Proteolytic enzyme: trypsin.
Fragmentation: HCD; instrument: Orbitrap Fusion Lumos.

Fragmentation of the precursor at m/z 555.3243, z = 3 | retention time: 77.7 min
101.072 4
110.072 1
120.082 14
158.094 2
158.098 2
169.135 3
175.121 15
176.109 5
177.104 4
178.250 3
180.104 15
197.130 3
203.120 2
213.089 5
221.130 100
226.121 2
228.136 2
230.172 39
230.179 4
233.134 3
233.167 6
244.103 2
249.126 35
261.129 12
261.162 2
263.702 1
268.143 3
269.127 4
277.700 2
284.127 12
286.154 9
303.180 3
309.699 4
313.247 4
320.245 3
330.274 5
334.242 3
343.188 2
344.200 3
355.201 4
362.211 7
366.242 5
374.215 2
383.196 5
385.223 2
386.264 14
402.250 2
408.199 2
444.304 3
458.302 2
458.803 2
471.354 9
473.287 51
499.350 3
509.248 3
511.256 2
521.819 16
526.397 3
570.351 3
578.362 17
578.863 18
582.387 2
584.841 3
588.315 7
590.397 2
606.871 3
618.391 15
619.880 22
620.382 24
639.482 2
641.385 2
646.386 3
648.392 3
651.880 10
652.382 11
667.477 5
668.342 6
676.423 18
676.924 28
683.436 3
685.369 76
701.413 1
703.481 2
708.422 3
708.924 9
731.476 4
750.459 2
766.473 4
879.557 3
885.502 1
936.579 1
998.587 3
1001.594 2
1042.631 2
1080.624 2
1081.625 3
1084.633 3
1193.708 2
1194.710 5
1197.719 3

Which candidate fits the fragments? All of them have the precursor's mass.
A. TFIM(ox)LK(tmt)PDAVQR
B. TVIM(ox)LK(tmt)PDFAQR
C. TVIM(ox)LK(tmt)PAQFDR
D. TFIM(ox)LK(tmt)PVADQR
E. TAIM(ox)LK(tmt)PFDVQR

A - TFIM(ox)LK(tmt)PDAVQR. Matched b and y ions: 15 for A, 3 for B, 1 for C, 13 for D and 3 for E.

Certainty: 99%
Interpreted peaks: 101.07 = immonium Q, 120.08 = immonium F, 158.09 = y1-NH3+, 175.12 = y1+, 213.09 = internal PD, 221.13 = a2+, 228.14 = internal VQ, 230.17 = intact tag, 233.13 = internal IM(ox)-CO, 233.17 = internal FI-CO, 249.13 = b2+, 261.13 = internal IM(ox), 261.16 = internal FI, 284.13 = internal PDA, 286.15 = y2-NH3+, 303.18 = y2+, 343.19 = y6++, 344.20 = b3-H2O+, 362.21 = b3+, 374.22 = internal IM(ox)L, 383.20 = internal PDAV, 385.22 = y3-NH3+, 402.25 = y3+, 408.20 = internal FIM(ox), 471.35 = internal LK(tmt), 473.29 = y4+, 509.25 = b4+, 511.26 = internal PDAVQ, 521.82 = y7++, 570.35 = internal K(tmt)PD, 578.36 = y8++, 578.86 = y8++ isotope, 588.32 = y5+, 618.39 = internal M(ox)LK(tmt), 619.88 = y9-CH4SO++, 620.38 = y9-CH4SO++ isotope, 641.39 = internal K(tmt)PDA, 651.88 = y9++, 652.38 = y9++ isotope, 668.34 = y6-NH3+, 676.42 = y10-CH4SO++, 676.92 = y10-CH4SO++ isotope, 683.44 = internal LK(tmt)PD, 685.37 = y6+, 708.42 = y10++, 731.48 = internal IM(ox)LK(tmt), 1042.63 = y7+